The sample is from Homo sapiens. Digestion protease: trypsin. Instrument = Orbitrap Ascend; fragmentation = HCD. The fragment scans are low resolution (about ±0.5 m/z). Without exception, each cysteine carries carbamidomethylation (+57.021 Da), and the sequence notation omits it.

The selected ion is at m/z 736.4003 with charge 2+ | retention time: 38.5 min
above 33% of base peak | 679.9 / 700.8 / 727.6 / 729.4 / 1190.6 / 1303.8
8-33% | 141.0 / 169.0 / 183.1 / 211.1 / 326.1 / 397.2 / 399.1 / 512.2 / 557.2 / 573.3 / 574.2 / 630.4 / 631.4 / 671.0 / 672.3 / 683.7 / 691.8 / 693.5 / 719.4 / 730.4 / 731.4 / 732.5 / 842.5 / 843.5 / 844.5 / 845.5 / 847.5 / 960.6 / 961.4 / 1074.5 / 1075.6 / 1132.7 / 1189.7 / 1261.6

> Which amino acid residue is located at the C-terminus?
That is lysine (K).

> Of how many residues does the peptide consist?
13 residues long.

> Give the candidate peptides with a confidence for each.
LPEGDLGK(+8)EIEQK(+8)
How sure: 0.99

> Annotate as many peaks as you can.
679.9 -> y12++ | 727.6 -> prec-H2O++ | 1189.7 -> b11+ | 1075.6 -> y9+ | 1261.6 -> y11+ | 960.6 -> y8+ | 1132.7 -> y10+ | 671.0 -> y12-H2O++ | 183.1 -> a2+ | 397.2 -> b4+ | 512.2 -> b5+ | 961.4 -> y8+ iso1 | 847.5 -> y7+ | 211.1 -> b2+

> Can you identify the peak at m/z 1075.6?
m/z 1075.6 is due to y9+, that is, the last 9 residues (DLGKEIEQK), charge 1+.